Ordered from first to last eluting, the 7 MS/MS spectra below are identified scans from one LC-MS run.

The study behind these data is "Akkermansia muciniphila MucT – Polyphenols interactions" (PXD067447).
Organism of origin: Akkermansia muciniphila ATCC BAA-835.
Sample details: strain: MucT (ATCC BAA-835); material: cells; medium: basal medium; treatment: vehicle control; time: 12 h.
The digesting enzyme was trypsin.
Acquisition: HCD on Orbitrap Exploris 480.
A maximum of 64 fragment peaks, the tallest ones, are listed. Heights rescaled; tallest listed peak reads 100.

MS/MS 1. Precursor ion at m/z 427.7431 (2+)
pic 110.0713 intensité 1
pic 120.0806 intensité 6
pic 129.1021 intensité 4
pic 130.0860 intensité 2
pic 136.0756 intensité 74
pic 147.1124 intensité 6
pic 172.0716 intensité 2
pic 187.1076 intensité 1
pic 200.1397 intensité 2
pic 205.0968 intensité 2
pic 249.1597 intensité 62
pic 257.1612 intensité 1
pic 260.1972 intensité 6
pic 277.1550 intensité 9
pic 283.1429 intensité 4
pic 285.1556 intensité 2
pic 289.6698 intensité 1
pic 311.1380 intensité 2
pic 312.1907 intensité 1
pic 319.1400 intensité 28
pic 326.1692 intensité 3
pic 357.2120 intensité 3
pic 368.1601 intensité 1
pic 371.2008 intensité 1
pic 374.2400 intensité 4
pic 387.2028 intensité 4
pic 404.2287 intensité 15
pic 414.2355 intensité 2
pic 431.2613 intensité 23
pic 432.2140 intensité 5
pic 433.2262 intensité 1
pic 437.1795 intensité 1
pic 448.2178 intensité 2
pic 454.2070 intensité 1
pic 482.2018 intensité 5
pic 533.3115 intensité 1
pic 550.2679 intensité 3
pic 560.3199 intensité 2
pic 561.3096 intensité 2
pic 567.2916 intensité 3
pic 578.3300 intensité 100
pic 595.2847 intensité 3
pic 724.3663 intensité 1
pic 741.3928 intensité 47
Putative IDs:
#1 LYFGNIK | 99%
Marked peaks: 120.0806 is imm(F); 129.1021 is y1-H2O; 130.0860 is y1-NH3; 136.0756 is imm(Y); 147.1124 is y1; 172.0716 is int GN; 205.0968 is int FG; 249.1597 is a2; 260.1972 is y2; 277.1550 is b2; 283.1429 is int YF-CO; 285.1556 is int GNI; 289.6698 is y5^2; 311.1380 is int YF; 319.1400 is int FGN; 357.2120 is y3-NH3; 368.1601 is int YFG; 371.2008 is y6^2; 374.2400 is y3; 414.2355 is y4-NH3; 431.2613 is y4; 482.2018 is int YFGN; 567.2916 is a5; 578.3300 is y5; 595.2847 is b5; 724.3663 is y6-NH3; 741.3928 is y6

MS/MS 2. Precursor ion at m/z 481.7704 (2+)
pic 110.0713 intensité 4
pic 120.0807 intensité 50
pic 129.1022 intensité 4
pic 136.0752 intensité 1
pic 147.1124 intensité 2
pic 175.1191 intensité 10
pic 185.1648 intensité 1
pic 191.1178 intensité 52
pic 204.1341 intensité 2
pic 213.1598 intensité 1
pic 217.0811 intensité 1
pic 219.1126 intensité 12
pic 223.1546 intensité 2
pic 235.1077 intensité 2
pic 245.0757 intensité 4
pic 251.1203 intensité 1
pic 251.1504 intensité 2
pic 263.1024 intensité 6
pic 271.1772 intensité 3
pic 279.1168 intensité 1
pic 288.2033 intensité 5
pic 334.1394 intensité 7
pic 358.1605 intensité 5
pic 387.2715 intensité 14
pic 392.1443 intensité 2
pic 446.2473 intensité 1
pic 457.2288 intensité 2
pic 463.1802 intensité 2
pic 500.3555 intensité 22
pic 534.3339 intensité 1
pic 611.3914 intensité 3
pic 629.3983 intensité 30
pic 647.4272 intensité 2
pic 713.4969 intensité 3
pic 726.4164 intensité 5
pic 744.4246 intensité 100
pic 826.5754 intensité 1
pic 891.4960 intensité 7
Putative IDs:
#1 AFDELVIR | 99%
Marked peaks: 120.0807 is imm(F); 175.1191 is y1; 185.1648 is int LV-CO; 191.1178 is a2; 213.1598 is int LV; 217.0811 is int DE-CO; 219.1126 is b2; 235.1077 is int FD-CO; 245.0757 is int DE; 263.1024 is int FD; 271.1772 is y2-NH3; 288.2033 is y2; 334.1394 is b3; 358.1605 is int DEL; 387.2715 is y3; 392.1443 is int FDE; 446.2473 is y7^2; 457.2288 is int DELV; 463.1802 is b4; 500.3555 is y4; 611.3914 is y5-H2O; 629.3983 is y5; 726.4164 is y6-H2O; 744.4246 is y6; 891.4960 is y7

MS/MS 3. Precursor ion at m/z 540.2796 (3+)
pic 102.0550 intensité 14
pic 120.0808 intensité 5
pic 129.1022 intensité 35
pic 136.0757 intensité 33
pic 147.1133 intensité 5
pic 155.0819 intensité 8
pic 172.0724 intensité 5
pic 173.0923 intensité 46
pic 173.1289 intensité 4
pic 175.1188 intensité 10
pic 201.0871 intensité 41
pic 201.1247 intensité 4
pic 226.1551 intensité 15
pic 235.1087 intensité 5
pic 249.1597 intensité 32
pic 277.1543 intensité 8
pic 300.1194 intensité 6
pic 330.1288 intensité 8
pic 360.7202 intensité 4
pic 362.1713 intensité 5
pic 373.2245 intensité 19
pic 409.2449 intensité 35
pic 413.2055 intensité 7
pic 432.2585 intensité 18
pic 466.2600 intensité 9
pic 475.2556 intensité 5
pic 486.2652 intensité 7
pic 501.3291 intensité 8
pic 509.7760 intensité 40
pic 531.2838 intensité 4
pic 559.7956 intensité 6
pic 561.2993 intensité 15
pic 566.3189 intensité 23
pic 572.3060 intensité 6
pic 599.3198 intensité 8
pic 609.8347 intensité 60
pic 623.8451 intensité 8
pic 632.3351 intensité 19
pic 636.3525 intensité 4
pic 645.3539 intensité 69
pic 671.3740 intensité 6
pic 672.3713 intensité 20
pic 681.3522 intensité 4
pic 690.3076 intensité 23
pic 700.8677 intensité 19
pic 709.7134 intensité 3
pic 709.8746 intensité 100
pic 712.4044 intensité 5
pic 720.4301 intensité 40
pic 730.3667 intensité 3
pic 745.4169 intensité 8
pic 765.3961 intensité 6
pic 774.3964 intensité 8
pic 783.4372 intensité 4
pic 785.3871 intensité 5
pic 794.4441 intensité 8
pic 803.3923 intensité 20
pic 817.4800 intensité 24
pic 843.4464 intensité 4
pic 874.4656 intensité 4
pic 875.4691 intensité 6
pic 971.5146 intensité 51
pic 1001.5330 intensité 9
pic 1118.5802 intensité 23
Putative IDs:
#1 AEEASISALMDRVAR | 99%
Marked peaks: 102.0550 is imm(E); 173.0923 is a2; 173.1289 is int SI-CO; 175.1188 is y1; 201.0871 is b2; 201.1247 is int SI; 330.1288 is b3; 466.2600 is y8^2; 501.3291 is y4; 509.7760 is y9^2; 566.3189 is y10^2; 599.3198 is y5-NH3; 609.8347 is y11^2; 636.3525 is y12-H2O^2; 645.3539 is y12^2; 700.8677 is y13-H2O^2; 709.8746 is y13^2; 730.3667 is y6-NH3; 765.3961 is y14-H2O^2; 774.3964 is y14^2; 843.4464 is y7-NH3
Probable second peptide in the scan: IYPKFPELAEGLSR/3 at m/z 540.63, with 277.1543 is b2; 432.2585 is y4; 561.2993 is y5; 632.3351 is y6; 745.4169 is y7; 874.4656 is y8; 875.4691 is b7; 971.5146 is y9; 1118.5802 is y10

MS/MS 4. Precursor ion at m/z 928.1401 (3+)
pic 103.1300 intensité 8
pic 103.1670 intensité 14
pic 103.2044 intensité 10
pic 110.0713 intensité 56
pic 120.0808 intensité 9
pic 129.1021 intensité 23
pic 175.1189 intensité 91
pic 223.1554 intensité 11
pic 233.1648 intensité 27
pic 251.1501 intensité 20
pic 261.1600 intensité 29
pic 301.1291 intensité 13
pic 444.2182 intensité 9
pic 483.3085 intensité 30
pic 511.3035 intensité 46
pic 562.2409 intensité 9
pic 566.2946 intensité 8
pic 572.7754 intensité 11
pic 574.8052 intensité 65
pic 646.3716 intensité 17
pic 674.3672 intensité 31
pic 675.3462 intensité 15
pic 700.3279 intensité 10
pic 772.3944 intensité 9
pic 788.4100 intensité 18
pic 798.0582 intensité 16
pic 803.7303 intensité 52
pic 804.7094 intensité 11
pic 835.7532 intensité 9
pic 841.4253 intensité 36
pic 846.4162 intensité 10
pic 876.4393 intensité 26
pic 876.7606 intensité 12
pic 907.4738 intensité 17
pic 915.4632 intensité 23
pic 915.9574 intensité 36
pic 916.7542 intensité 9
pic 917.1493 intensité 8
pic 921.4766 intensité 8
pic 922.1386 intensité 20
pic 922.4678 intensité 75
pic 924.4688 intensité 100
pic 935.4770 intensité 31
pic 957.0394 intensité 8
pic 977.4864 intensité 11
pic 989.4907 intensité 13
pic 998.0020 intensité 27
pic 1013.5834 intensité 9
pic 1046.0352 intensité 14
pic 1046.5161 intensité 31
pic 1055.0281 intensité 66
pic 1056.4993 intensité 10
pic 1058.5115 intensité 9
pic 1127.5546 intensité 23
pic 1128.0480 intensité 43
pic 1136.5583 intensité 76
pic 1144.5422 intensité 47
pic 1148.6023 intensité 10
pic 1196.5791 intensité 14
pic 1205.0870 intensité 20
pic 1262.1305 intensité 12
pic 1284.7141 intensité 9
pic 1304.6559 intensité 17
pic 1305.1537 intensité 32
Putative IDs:
#1 FILHYNFPPFSVGDTGRFGGQNRR | 90%
Marked peaks: 110.0713 is imm(H); 120.0808 is imm(F); 175.1189 is y1; 223.1554 is int LH-CO; 233.1648 is a2; 251.1501 is int LH; 261.1600 is b2; 301.1291 is int HY; 483.3085 is a4; 511.3035 is b4; 562.2409 is int HYNF; 566.2946 is y10-NH3^2; 574.8052 is y10^2; 646.3716 is a5; 674.3672 is b5; 788.4100 is b6; 803.7303 is y21^3; 841.4253 is y22^3; 915.4632 is y17-H2O^2; 915.9574 is y17-NH3^2; 922.1386 is precursor-H2O^3; 922.4678 is precursor-NH3^3; 924.4688 is y17^2; 935.4770 is b7; 989.4907 is y18-NH3^2; 998.0020 is y18^2; 1046.5161 is y19-NH3^2; 1055.0281 is y19^2; 1127.5546 is y20-H2O^2; 1128.0480 is y20-NH3^2; 1136.5583 is y20^2; 1148.6023 is y10; 1196.5791 is y21-NH3^2; 1205.0870 is y21^2; 1304.6559 is b23^2; 1305.1537 is b23^2+i

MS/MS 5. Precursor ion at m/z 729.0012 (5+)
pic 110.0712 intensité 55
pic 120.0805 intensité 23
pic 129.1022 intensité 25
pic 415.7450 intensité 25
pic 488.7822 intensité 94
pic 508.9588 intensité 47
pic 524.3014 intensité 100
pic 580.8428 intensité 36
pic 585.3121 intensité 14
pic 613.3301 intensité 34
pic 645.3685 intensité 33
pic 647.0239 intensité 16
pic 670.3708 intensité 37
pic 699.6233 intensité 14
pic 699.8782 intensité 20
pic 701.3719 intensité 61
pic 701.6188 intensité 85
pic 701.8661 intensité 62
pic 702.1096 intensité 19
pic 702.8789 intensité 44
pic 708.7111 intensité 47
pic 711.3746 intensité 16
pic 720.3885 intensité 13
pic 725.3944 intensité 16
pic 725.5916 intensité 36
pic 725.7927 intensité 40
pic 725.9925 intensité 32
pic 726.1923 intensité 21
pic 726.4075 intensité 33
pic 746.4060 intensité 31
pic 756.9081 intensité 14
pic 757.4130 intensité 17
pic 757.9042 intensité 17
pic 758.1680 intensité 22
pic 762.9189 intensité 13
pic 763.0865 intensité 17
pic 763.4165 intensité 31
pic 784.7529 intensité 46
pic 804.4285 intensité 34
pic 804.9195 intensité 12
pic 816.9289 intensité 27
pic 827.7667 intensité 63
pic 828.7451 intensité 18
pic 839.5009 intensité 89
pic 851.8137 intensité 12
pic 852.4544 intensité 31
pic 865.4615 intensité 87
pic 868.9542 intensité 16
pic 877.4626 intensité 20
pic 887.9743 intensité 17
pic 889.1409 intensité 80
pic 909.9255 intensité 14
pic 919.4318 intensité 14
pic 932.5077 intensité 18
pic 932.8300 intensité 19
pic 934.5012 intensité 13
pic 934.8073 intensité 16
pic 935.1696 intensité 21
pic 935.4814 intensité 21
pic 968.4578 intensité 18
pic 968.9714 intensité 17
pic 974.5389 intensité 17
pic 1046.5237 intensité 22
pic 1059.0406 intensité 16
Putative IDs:
#1 REVIDLIHALEDIDAALGGDGAARLPEAVERLSR | 90%
Marked peaks: 110.0712 is imm(H); 415.7450 is y7^2; 488.7822 is b8^2; 508.9588 is y14^3; 524.3014 is b9^2; 580.8428 is b10^2; 585.3121 is y17^3; 613.3301 is b5; 645.3685 is b11^2; 670.3708 is y20^3; 702.8789 is b12^2; 708.7111 is y21^3; 725.3944 is precursor-H2O^5; 725.5916 is precursor-NH3^5; 725.7927 is precursor-NH3^5+i; 725.9925 is precursor-NH3^5+2i; 726.1923 is precursor-NH3^5+3i; 726.4075 is b6; 746.4060 is y22^3; 762.9189 is y14^2; 784.7529 is y23^3; 816.9289 is b14^2; 827.7667 is y24^3; 839.5009 is b7; 852.4544 is b15^2; 865.4615 is y25^3; 868.9542 is y17-NH3^2; 877.4626 is y17^2; 887.9743 is b16^2; 889.1409 is y26^3; 934.8073 is y27^3; 1059.0406 is b20^2

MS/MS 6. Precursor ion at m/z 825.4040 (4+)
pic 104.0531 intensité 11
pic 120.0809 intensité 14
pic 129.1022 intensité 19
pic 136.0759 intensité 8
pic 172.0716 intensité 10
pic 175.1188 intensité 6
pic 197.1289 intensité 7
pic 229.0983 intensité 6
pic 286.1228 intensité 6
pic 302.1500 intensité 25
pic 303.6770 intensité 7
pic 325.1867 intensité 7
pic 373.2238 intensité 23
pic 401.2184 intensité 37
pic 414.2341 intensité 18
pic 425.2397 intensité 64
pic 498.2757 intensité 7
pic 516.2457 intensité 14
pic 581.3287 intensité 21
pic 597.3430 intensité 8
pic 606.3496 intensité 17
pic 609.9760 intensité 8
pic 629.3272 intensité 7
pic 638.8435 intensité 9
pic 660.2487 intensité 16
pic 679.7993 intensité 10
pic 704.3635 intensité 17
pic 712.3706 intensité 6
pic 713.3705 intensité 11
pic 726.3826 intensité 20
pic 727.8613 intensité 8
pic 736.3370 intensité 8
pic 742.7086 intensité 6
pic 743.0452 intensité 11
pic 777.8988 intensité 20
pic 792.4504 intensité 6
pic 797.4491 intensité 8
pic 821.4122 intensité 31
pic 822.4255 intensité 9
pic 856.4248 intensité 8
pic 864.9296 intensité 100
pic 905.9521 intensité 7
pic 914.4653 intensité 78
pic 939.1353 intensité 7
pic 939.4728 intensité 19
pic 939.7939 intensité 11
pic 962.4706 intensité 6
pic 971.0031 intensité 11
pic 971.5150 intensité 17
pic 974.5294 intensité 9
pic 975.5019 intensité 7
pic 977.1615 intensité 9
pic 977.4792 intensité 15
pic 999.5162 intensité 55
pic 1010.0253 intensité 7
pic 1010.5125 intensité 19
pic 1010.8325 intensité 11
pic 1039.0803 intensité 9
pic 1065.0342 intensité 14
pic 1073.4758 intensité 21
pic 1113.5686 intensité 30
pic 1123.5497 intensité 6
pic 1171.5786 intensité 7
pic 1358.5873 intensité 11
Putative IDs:
#1 DKVAPMAMNDPMGIVSSFMDAVAKADFRGAR | 99%
Marked peaks: 104.0531 is imm(M); 120.0809 is imm(F); 175.1188 is y1; 286.1228 is int PMG; 303.6770 is y5^2; 325.1867 is b3-H2O; 414.2341 is b4; 498.2757 is int PMGIV; 581.3287 is y11^2; 606.3496 is y5; 609.9760 is y17^3; 638.8435 is y12^2; 660.2487 is int PMAMND; 679.7993 is b13^2; 704.3635 is y13^2; 713.3705 is b7; 736.3370 is b14^2; 742.7086 is y21^3; 743.0452 is y21^3+i; 777.8988 is y14^2; 821.4122 is y15^2; 856.4248 is y16-NH3^2; 864.9296 is y16^2; 905.9521 is y17-NH3^2; 914.4653 is y17^2; 962.4706 is y27^3; 971.0031 is y18^2; 974.5294 is y9-NH3; 999.5162 is y19^2; 1065.0342 is y20^2; 1073.4758 is b10; 1113.5686 is y21^2; 1358.5873 is b13

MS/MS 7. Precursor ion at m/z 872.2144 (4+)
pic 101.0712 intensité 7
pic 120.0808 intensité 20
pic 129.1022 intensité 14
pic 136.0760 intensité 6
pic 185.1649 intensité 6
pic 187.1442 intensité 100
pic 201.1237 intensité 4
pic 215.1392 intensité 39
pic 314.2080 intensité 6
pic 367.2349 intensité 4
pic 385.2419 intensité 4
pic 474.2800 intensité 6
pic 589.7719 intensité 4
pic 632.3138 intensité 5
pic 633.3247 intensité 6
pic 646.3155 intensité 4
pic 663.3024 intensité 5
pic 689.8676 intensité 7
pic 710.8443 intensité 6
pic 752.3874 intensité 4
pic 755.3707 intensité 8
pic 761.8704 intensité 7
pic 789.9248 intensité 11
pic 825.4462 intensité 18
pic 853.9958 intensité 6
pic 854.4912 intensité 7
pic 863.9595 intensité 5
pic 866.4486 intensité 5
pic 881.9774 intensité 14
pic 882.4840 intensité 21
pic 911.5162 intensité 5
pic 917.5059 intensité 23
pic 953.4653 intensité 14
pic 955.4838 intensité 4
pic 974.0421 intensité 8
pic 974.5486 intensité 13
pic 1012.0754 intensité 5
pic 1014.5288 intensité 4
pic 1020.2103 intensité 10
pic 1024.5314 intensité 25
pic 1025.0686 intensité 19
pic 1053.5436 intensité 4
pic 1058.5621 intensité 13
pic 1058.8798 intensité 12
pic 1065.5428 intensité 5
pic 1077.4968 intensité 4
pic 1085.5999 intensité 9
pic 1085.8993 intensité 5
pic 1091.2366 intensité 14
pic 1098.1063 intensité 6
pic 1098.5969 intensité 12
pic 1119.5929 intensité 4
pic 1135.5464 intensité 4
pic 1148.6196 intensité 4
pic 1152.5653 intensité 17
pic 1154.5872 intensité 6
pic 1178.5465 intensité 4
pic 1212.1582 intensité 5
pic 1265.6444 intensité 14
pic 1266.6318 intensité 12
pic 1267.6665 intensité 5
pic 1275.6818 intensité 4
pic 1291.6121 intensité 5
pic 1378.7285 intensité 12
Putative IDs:
#1 TIVDNDDYKNLFTIALASIIIQASNMFRNGK | 90%
Marked peaks: 101.0712 is imm(Q); 120.0808 is imm(F); 129.1022 is y1-H2O; 136.0760 is imm(Y); 187.1442 is a2; 201.1237 is int SI; 215.1392 is b2; 314.2080 is b3; 474.2800 is y4; 589.7719 is b10^2; 633.3247 is y11^2; 646.3155 is b11^2; 689.8676 is y12^2; 710.8443 is b12-H2O^2; 752.3874 is y6; 789.9248 is y14^2; 825.4462 is y15^2; 881.9774 is y16^2; 882.4840 is y16^2+i; 917.5059 is y17^2; 953.4653 is y8; 974.0421 is y18^2; 974.5486 is y18^2+i; 1091.2366 is y29^3; 1098.1063 is y20^2; 1152.5653 is y10; 1178.5465 is b10; 1265.6444 is y11; 1291.6121 is b11; 1378.7285 is y12